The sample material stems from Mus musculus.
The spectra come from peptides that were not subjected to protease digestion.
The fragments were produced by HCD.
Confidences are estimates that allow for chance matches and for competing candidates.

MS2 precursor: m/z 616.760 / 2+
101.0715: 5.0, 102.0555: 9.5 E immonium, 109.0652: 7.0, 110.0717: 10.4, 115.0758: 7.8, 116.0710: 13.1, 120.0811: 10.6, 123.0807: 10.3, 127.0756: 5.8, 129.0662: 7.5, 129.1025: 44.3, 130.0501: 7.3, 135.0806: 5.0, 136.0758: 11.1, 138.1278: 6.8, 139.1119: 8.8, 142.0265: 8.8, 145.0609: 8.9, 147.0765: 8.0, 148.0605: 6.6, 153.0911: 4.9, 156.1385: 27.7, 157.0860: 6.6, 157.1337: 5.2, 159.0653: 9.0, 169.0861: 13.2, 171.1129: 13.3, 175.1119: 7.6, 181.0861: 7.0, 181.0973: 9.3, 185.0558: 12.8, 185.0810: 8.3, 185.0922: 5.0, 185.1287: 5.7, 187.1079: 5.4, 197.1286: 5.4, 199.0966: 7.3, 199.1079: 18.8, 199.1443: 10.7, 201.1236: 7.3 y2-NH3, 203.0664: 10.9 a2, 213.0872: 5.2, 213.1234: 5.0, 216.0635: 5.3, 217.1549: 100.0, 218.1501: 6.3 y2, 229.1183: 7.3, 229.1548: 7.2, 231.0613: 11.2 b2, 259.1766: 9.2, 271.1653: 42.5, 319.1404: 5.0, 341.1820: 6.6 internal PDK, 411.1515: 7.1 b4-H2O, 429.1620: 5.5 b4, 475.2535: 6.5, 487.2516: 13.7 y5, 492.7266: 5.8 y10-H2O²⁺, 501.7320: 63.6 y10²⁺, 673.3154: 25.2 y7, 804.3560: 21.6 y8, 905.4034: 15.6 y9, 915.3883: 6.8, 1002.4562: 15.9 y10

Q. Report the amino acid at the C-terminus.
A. Alanine, written A.

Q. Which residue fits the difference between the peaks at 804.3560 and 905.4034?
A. The spacing of 101.0474 matches threonine (T), whose residue mass is 101.0477.

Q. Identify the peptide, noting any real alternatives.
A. DDPTMGEGPDKA
Estimated probability: 0.99

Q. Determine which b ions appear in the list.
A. b2 and b4.

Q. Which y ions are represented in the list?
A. y2, y5, y7, y8, y9 and y10.

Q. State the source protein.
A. Syntaxin-binding protein 1 (Stxbp1, O08599), residues 215 to 226.

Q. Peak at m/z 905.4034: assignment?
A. The peak at m/z 905.4034 is the ion y9, which here means the last 9 residues (TMGEGPDKA), charge 1+.